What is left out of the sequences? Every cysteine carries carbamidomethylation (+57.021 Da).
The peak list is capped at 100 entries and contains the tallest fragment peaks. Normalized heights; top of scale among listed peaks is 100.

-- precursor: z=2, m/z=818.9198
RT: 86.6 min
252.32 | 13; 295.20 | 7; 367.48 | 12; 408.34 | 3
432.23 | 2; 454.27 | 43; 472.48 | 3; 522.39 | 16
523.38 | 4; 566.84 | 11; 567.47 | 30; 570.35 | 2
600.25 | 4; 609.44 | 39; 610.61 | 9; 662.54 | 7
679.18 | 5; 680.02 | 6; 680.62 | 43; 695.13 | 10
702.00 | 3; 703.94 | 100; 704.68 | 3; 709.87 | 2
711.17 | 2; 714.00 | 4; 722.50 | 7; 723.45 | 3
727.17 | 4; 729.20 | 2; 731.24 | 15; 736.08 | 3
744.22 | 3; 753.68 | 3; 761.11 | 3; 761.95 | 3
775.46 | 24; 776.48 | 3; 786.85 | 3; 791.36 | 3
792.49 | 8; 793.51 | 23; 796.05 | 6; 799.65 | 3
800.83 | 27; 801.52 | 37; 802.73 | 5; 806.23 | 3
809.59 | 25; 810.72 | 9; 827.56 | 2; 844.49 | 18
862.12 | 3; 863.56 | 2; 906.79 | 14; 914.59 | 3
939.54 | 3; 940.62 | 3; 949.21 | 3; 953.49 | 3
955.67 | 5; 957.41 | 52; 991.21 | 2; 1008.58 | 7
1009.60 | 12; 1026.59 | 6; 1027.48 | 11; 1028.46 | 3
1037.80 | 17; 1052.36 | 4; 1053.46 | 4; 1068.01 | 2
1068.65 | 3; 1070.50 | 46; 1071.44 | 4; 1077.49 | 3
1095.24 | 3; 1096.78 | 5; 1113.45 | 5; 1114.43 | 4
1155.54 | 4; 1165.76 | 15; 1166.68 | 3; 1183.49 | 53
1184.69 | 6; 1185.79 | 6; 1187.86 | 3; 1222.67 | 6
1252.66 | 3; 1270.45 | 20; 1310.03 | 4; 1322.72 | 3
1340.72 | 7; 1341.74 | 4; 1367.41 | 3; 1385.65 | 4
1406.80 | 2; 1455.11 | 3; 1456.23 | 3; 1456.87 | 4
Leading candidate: DDPSGQMLLLLSDAR[Label:13C(6)] (confidence 99%)
Molecular formula: C62[13C]6H115N19O25S
Error: +1.0 ppm
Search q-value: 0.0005
Protein's organism: Mus musculus
Annotated peaks: 252.32 y2; 367.48 y3; 454.27 y4; 567.47 y5; 600.25 b6; 662.54 y6-H2O; 680.62 y6; 695.13 y13-H2O++; 703.94 y13++; 731.24 b7; 775.46 y7-H2O; 793.51 y7; 844.49 b8; 906.79 y8; 939.54 b9-H2O; 957.41 b9; 1037.80 y9; 1053.46 b10-NH3; 1070.50 b10; 1071.44 b10 M+1; 1165.76 y10; 1183.49 b11; 1184.69 b11 M+1; 1222.67 y11; 1252.66 b12-H2O; 1270.45 b12; 1385.65 b13; 1406.80 y13; 1456.87 b14

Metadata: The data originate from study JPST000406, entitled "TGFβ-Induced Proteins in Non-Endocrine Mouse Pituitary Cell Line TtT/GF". Sample species: Mus musculus. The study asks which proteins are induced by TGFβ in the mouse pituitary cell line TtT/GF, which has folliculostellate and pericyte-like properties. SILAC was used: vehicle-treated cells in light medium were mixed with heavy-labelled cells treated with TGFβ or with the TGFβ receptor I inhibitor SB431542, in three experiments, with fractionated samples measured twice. Recorded for this sample: strain: TtT/GF; material: cultured cells; silac mix: vehicle (light) and TGFβ (heavy); fraction: fraction 1. Proteins were digested with trypsin. Analysis was carried out on LTQ Orbitrap. Fragment tolerance: 0.5 m/z.